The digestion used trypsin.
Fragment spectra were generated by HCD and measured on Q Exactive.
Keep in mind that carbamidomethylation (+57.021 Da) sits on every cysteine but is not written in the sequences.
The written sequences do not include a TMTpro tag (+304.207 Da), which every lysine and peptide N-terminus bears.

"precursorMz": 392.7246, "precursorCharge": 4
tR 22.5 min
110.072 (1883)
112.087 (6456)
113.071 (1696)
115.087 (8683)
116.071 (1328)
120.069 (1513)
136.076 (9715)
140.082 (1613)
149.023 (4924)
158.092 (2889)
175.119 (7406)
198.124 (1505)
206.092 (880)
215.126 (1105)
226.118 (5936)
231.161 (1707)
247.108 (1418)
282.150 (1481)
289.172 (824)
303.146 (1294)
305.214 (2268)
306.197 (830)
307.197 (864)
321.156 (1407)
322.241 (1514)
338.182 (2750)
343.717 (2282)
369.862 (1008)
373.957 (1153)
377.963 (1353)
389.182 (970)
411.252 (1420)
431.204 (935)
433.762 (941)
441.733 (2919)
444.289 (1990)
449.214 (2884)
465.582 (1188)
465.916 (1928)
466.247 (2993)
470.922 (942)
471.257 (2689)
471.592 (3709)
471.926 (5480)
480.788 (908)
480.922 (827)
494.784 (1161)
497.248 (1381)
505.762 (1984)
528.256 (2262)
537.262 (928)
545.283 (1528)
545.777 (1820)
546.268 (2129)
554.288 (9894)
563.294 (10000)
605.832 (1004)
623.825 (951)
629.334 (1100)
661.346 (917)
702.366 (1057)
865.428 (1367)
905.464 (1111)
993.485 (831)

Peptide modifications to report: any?
Nope.

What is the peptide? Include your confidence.
RPQYRPQYR - 99%

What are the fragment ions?
112.09 = immonium R-NH3 | 136.08 = immonium Y | 158.09 = y1-NH3 | 175.12 = y1 | 198.12 = internal PQ-CO | 226.12 = internal PQ | 231.16 = b1++ | 282.15 = y4++ | 305.21 = intact tag | 321.16 = y2-NH3 | 338.18 = y2 | 343.72 = b3++ | 369.86 = y8+++ | 389.18 = internal PQY | 441.73 = y6++ | 449.21 = y3-NH3 | 494.78 = b5-NH3++ | 497.25 = y7-NH3++ | 505.76 = y7++ | 545.28 = y4-H2O | 545.78 = y8-NH3++ | 546.27 = y4-NH3 | 554.29 = y8++ | 563.29 = y4 | 702.37 = y5-NH3 | 865.43 = y6-NH3 | 993.49 = y7-NH3